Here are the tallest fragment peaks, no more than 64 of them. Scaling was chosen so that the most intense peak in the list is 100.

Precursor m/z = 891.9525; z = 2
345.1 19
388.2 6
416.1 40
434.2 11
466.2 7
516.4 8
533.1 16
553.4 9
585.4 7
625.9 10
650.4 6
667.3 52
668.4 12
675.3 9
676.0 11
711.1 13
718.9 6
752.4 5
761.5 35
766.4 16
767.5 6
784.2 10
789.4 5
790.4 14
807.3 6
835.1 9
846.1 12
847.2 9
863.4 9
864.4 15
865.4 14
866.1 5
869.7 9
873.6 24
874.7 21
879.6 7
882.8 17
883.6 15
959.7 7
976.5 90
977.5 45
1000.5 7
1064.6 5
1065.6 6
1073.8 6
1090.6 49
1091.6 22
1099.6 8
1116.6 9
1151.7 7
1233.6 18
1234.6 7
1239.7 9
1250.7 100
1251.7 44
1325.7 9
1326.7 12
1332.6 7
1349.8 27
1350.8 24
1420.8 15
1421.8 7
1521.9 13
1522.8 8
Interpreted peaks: y3+ +YKR at 466.2, y4+ +S at 553.4, y5+ +N at 667.3, y6+ +V at 766.4, y7+ +L at 879.6, y8+ +P at 976.5, y9+ +N at 1090.6, y10+ +C(cam) at 1250.7, y10++ at 625.9, y11+ +V at 1349.8, y12+ +A at 1420.8, y12++ at 711.1, y13+ +T at 1521.9, y13++ at 761.5, y14++ +F at 835.1, b4+ at 434.2, b7+ +VC(cam)N at 807.3, b10+ +PLV at 1116.6, y5-NH3+ at 650.4, y8-NH3+ at 959.7, y10-NH3+ at 1233.6, y11-NH3+ at 1332.6, y13-H2O++ at 752.4, b3-H2O+ at 345.1, b4-H2O+ at 416.1, b6-H2O+ at 675.3, b7-H2O+ at 789.4, b7-NH3+ at 790.4, b9-NH3+ at 1000.5, b10-NH3+ at 1099.6, p-H2O++ at 882.8, y5+ iso1 at 668.4, y6+ iso1 at 767.5, y8+ iso1 at 977.5, y9+ iso1 at 1091.6, y10-NH3+ iso1 at 1234.6, y10+ iso1 at 1251.7, y11+ iso1 at 1350.8, y12+ iso1 at 1421.8, y13+ iso1 at 1522.8
Candidates, best first:
1) (cam)-GFTAVC(cam)NPLVNSYKR - 0.40
2) something else - 0.60

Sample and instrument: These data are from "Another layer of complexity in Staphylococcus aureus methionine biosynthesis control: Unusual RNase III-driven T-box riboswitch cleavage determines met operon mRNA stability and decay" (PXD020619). Taxonomy: Staphylococcus aureus subsp. aureus str. Newman. Proteolysis was carried out with trypsin. Method used for fragmentation: CID. MS2 resolution: low (0.5 m/z tolerance).